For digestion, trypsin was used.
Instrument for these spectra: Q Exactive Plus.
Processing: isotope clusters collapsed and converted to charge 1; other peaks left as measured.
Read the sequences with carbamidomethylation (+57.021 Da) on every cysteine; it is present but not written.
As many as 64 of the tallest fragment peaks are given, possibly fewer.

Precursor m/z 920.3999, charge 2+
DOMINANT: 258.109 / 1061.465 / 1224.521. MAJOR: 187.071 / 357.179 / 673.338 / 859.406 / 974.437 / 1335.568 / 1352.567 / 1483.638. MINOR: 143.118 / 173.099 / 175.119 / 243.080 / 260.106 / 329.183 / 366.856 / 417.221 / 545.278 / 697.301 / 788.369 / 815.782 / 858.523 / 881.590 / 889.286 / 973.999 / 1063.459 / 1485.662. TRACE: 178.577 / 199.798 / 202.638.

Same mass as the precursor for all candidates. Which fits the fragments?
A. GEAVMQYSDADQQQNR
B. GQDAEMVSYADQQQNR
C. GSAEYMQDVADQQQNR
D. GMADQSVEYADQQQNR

A, peptide GEAVMQYSDADQQQNR. In terms of matched b and y ions, the counts are 14 for A, 6 for B, 6 for C and 7 for D.

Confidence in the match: very strong, 99%
Peaks accounted for:
175.119 → y1
187.071 → b2
258.109 → b3
260.106 → int MQ
329.183 → a4
357.179 → b4
417.221 → y3
545.278 → y4
673.338 → y5
788.369 → y6
859.406 → y7
974.437 → y8
1061.465 → y9
1224.521 → y10
1335.568 → y11-NH3
1352.567 → y11
1483.638 → y12